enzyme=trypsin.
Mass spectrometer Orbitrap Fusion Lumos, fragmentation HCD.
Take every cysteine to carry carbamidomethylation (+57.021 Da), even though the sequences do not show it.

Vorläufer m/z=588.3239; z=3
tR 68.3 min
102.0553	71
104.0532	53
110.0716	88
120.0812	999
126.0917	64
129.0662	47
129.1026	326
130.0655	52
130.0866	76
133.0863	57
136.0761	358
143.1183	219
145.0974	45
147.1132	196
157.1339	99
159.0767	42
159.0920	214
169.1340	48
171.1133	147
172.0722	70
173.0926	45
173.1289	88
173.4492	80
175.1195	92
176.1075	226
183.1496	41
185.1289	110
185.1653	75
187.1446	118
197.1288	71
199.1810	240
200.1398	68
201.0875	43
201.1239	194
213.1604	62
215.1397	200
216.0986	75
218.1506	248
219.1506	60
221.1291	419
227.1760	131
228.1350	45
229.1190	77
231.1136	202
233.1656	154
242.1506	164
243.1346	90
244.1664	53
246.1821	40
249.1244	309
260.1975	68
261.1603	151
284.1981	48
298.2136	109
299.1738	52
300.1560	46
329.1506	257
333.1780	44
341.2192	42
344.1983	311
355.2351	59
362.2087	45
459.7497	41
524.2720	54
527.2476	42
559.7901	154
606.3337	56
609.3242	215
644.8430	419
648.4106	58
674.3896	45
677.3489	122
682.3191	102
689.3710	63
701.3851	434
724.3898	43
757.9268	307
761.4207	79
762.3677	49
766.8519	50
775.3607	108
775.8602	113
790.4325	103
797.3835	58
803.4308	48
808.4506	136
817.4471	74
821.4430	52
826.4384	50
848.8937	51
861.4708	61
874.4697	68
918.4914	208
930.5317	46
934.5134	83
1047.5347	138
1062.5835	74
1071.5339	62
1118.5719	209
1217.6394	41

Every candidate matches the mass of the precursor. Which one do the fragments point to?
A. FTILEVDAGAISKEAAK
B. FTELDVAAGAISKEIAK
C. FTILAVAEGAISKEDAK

C - FTILAVAEGAISKEDAK.

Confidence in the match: confident
What each peak is:
ion	m/z
imm. E	102.0553
imm. F	120.0812
internal GA	129.0662
y1-H2O	129.1026
y1-NH3	130.0866
internal AV-CO	143.1183
y1	147.1132
internal LA-CO	157.1339
internal AV	171.1133
internal AE-CO	173.0926
internal LA	185.1289
internal TI-CO	187.1446
internal TI-H2O	197.1288
internal IL-CO	199.1810
y2-H2O	200.1398
internal AE	201.0875
y2-NH3	201.1239
internal TI	215.1397
y2	218.1506
a2	221.1291
internal IL	227.1760
b2-H2O	231.1136
internal AVA	242.1506
b2	249.1244
internal LAV	284.1981
internal ILA	298.2136
internal VAE	300.1560
y3	333.1780
b3-H2O	344.1983
internal LAVA	355.2351
b3	362.2087
y9^2	459.7497
y10^2	524.2720
y11^2	559.7901
y12^2	609.3242
y13^2	644.8430
y6	677.3489
y14^2	701.3851
y15^2	757.9268
y7	790.4325
y16^2	808.4506
y8	861.4708
y9	918.4914
y10	1047.5347
y11	1118.5719
y12	1217.6394